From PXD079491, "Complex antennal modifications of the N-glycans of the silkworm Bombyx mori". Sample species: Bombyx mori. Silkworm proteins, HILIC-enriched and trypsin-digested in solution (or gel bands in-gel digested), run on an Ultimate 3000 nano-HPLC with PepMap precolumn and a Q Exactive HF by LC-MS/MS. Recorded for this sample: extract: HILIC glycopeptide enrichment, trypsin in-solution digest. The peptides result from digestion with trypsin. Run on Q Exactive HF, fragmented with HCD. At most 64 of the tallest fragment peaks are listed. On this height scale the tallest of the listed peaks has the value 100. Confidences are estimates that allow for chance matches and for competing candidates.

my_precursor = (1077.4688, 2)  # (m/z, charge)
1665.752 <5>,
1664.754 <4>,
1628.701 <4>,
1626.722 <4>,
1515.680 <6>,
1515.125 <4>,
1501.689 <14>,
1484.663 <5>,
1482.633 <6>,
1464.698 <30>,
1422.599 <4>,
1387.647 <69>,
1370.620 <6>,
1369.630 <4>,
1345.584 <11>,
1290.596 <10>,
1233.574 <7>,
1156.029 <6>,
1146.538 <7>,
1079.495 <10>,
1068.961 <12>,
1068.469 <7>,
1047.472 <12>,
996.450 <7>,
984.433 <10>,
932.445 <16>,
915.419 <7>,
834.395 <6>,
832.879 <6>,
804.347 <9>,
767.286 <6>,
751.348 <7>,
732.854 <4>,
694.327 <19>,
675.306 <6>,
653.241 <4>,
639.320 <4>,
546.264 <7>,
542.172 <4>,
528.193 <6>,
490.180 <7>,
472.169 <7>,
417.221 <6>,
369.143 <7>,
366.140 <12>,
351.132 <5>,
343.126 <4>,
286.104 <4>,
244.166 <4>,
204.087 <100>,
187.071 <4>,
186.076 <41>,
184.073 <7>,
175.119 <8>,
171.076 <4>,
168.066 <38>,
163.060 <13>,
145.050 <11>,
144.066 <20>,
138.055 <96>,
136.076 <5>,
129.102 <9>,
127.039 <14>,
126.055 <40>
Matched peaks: 1387.647 = y12; 694.327 = y12++; 932.445 = y7; 1501.689 = y13; 1047.472 = y8; 1068.961 = precursor-NH3++; 984.433 = y17++; 1290.596 = y11; 804.347 = y6; 175.119 = y1; 1233.574 = y10; 915.419 = y7-NH3; 1146.538 = y9; 751.348 = y13++; 1068.469 = precursor-H2O++; 490.180 = b5; 472.169 = b5-H2O; 546.264 = y4; 675.306 = y5; 1370.620 = y12-NH3; 767.286 = b7; 832.879 = y14++; 417.221 = y3; 136.076 = immonium Y; 1665.752 = y14 iso1; 1484.663 = y13-NH3; 653.241 = b6; 343.126 = b4-H2O; 1664.754 = y14; 187.071 = b2; 1369.630 = y12-H2O
Putative IDs:
1. ADSSEYNPGSVDKEEEQNR: 99%
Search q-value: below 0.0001
Observed mass: 2152.923 Da